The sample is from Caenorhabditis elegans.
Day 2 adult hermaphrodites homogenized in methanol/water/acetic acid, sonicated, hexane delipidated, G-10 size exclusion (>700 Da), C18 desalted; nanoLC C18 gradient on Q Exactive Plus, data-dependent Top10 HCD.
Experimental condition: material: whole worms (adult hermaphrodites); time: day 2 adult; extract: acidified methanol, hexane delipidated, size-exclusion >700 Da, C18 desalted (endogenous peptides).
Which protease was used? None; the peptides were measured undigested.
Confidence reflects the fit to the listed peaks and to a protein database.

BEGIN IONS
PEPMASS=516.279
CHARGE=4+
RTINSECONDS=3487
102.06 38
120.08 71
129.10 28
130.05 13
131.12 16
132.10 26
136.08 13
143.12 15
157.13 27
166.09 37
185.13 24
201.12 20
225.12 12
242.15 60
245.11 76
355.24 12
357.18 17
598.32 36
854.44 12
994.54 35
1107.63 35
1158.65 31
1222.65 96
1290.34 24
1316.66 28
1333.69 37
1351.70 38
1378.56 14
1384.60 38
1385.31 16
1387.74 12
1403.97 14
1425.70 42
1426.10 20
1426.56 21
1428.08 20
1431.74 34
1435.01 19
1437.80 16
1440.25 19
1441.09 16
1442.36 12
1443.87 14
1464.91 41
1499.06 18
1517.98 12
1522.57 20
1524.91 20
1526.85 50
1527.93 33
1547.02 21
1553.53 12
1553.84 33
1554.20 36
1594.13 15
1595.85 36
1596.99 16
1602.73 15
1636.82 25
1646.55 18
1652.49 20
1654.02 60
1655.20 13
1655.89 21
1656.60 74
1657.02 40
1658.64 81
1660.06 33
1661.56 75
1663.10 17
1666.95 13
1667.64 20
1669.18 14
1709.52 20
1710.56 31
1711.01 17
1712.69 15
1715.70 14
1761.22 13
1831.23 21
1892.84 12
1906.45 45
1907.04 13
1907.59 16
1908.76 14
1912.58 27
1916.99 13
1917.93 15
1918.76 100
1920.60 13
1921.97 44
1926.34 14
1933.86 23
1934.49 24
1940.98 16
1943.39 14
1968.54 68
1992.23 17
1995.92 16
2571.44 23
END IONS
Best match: IQIAGDLEDLAM(ox)KFKKPE
Confidence: confident, 99%
Alternative assignments: nothing close
Modifications: oxidation on M12
Backbone bonds with an ion: 9 of 17
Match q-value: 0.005
Peak identities: 245.11 [y2] | 994.54 [y8] | 1107.63 [y9] | 1222.65 [y10] | 1351.70 [y11] | 1636.82 [y14] | 854.44 [y15++] | 242.15 [b2] | 355.24 [b3] | 598.32 [b6] | 130.05 [y1-H2O] | 1333.69 [y11-H2O] | 225.12 [b2-NH3] | 357.18 [internal-IAGD] | 102.06 [immonium E] | 120.08 [immonium F]